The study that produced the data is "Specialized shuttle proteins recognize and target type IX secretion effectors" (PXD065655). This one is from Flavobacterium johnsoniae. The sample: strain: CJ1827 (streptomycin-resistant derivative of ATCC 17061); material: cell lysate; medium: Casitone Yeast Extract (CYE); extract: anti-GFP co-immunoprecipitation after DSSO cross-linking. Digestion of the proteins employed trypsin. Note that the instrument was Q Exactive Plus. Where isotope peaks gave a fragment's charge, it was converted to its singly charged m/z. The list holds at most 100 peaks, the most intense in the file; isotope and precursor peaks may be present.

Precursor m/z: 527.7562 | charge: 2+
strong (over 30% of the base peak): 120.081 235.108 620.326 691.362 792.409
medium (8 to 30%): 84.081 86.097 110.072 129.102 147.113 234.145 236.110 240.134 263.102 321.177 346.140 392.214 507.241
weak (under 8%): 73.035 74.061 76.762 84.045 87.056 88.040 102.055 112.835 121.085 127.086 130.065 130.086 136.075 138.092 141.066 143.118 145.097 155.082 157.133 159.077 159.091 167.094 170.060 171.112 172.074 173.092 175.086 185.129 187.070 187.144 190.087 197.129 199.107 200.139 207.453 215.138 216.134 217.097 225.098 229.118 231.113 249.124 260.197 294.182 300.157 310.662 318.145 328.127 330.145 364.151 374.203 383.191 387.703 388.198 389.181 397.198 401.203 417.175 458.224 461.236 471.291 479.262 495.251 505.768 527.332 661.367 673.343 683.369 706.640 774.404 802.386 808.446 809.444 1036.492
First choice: DFTALDASSK
How sure: very strong
Mods: none; Monoisotopic mass: 1053.4979 Da; Precursor mass error: -0.0 ppm; Bond coverage: 8 of 9; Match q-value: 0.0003; Observed mass: 1053.498 Da; Stretches of unproven order: D1-F2
Assignments:
y_1 147.113
y_2 234.145
y_3 321.177
y_4 392.214
y_5 507.241
y_6 620.326
y_7 691.362
y_8 792.409
b_2 263.102
b_3 364.151
y_1-H2O 129.102
y_1-NH3 130.086
y_2-H2O 216.134
y_4-H2O 374.203
y_8-H2O 774.404
y_8-H2O++ 387.703
y_8-NH3++ 388.198
y_9-H2O++ 461.236
b_3-H2O 346.140
b_4-H2O 417.175
a_1 88.040
a_2 235.108
internal AS-H2O 141.066
internal TA-CO 145.097
internal TA-H2O 155.082
internal AL-CO 157.133
internal AS 159.077
internal TA 173.092
internal AL 185.129
internal DA 187.070
internal LD 229.118
internal FT-H2O 231.113
internal FT 249.124
internal ALD 300.157
internal TALD 401.203
T immonium 74.061
K-NH3 immonium 84.081
L/I immonium 86.097
F immonium 120.081
F immonium isotope 121.085
a_2 isotope 236.110